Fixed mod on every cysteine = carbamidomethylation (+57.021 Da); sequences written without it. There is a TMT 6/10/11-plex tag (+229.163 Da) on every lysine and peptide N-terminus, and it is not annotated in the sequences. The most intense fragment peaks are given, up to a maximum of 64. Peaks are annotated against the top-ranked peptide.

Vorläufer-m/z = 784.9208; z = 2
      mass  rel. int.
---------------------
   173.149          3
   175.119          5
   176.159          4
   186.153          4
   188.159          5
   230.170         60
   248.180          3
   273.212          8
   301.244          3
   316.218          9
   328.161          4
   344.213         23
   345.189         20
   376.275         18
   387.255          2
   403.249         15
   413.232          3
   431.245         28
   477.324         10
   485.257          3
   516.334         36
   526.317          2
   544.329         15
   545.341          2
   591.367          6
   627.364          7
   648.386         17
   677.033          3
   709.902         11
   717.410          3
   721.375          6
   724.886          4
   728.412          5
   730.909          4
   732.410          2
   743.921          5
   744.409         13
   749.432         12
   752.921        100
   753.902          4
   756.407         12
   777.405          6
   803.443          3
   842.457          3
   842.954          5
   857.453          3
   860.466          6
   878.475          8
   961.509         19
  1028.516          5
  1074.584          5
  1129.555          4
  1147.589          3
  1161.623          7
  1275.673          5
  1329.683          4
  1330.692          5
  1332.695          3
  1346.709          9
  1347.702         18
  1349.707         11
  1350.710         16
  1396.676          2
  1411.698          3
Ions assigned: y1+ +K at 376.275 | y2+ +T at 477.324 | y3+ +N at 591.367 | y4+ +G at 648.386 | y5+ +T at 749.432 | y6+ +E at 878.475 | b1+ +N at 344.213 | b2+ +S at 431.245 | b3+ +I at 544.329 | y5-NH3+ at 732.410 | y6-H2O+ at 860.466 | y7-CH4SO+ at 961.509 | y9-CH4SO+ at 1161.623 | b2-H2O+ at 413.232 | b3-H2O+ at 526.317 | b4-CH4SO+ at 627.364 | b5-CH4SO+ at 756.407 | b6-CH4SO+ at 857.453 | b8-CH4SO+ at 1028.516 | a1+ at 316.218 | a2+ at 403.249 | a3+ at 516.334 | p-CH4SO++ at 752.921 | tag ion at 230.170
Ranked matches:
* NSIM(ox)ETGNTK (prob. 99%)
Share of listed intensity explained: 65%
Source protein: Pleiotropic regulator 1 (Plrg1, Q922V4)
Species: Mus musculus
Measured neutral mass: 1567.827 Da
Cleavage: one end was not made by the enzyme

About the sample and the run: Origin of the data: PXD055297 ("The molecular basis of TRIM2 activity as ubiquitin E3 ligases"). Species listed for the study: Homo sapiens and Mus musculus. The sample: method: TMT isobaric labelling, high pH reversed-phase fractionation, nanoLC-MS/MS DDA; fraction: fraction 11. The peptides result from digestion with trypsin. Fragmentation = HCD.